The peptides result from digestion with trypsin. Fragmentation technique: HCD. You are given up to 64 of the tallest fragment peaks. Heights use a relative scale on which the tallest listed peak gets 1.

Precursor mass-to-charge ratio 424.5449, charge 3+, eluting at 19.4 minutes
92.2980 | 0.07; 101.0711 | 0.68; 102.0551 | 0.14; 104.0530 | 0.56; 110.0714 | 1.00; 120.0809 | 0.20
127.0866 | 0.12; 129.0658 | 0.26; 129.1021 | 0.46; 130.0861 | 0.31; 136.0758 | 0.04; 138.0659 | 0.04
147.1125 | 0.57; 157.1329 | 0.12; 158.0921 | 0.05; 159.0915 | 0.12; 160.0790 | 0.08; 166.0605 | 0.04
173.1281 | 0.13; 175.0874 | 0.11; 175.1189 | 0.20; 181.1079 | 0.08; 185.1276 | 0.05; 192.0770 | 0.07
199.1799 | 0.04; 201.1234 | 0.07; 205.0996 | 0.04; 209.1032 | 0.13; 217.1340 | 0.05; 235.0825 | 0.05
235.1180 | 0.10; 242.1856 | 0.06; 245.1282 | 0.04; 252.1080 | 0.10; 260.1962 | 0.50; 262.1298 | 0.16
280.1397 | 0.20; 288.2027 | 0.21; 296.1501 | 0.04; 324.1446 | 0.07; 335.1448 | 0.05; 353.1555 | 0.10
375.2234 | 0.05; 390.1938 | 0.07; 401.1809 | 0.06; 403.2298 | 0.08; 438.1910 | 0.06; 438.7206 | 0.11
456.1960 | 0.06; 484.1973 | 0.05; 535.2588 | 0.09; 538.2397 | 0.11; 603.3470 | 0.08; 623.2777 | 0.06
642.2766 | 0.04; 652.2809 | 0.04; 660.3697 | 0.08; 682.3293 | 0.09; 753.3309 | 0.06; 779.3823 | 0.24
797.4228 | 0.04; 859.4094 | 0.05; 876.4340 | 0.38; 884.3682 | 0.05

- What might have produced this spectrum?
  GAMTNHWVDIK
Confidence: 99%
Other contenders: nothing close

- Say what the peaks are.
  110.07 = immonium H, 101.07 = a2, 147.11 = y1, 104.05 = immonium M, 260.20 = y2, 129.10 = y1-H2O, 130.09 = y1-NH3, 129.07 = b2, 159.09 = immonium W, 538.24 = int(HWVD), 252.11 = int(NH), 353.16 = int(TNH), 660.37 = y5, 324.14 = int(HW), 401.18 = int(WVD), 438.19 = int(NHW), 242.19 = y2-H2O, 484.20 = int(MTNH), 375.22 = y3, 335.14 = int(TNH-H2O), 296.15 = int(HW-CO), 797.42 = y6

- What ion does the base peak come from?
  The identity of the m/z 110.0714 peak is immonium H: the immonium ion of histidine.